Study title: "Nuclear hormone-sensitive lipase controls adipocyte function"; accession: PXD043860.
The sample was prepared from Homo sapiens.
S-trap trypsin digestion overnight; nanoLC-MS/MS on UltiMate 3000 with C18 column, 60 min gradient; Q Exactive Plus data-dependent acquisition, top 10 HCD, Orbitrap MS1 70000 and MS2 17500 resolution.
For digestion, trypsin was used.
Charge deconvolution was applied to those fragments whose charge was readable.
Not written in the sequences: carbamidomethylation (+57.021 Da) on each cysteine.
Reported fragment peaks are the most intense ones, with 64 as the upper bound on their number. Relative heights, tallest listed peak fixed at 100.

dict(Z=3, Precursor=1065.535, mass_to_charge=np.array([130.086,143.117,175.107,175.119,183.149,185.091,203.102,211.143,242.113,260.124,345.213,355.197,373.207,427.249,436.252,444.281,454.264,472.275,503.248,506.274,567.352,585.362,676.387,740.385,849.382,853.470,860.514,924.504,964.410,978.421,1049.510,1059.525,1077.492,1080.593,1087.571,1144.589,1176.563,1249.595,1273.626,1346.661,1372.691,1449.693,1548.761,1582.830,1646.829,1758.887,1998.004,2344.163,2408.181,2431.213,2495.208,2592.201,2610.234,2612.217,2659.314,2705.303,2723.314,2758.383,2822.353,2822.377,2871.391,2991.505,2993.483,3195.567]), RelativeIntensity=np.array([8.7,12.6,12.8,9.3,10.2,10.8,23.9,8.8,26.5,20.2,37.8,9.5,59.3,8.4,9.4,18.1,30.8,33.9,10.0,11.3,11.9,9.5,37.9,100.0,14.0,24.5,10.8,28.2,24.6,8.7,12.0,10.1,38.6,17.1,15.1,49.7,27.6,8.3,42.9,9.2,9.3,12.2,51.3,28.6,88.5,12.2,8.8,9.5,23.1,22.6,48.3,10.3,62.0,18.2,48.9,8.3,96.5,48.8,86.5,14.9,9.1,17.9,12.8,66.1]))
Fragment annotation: 175.107 = a2 | 175.119 = y1 | 183.149 = int(PI-CO) | 185.091 = b2-H2O | 203.102 = b2 | 211.143 = int(PI) | 242.113 = b3-H2O | 260.124 = b3 | 345.213 = a4 | 355.197 = b4-H2O | 373.207 = b4 | 444.281 = a5 | 454.264 = b5-H2O | 472.275 = b5 | 503.248 = int(PIYE) | 506.274 = y4 | 567.352 = b6-H2O | 585.362 = b6 | 676.387 = y6-CH4SO | 740.385 = y6 | 853.470 = y7 | 924.504 = y8 | 1059.525 = precursor-H2O³⁺ | 1080.593 = y10-CH4SO | 1087.571 = y9 | 1144.589 = y10 | 1273.626 = y11 | 1372.691 = y12-CH4SO | 1449.693 = b15 | 1548.761 = b16 | 1582.830 = y14-CH4SO | 1646.829 = y14 | 1758.887 = b18 | 2344.163 = y22-CH4SO | 2408.181 = y22 | 2431.213 = y23-CH4SO | 2495.208 = y23 | 2592.201 = y24-H2O | 2610.234 = y24 | 2659.314 = y25-CH4SO | 2705.303 = y25-H2O | 2723.314 = y25 | 2758.383 = y26-CH4SO | 2822.377 = y26
Proposed peptide: TTGIVLDSGD[-18.0106]GVTHNVPIYEGYALPHAIM[+15.9949]R
Confidence: about even, 50%
Other contenders: TTGIVLDS[-18.0106]GDGVTHNVPIYEGYALPHAIM[+15.9949]R, less likely, 25%; TTGIVLD[-18.0106]SGDGVTHNVPIYEGYALPHAIM[+15.9949]R, less likely, 10%; anything else, less likely, 15%
The peaks do not settle the modification site.
Measured neutral mass: 3193.583 Da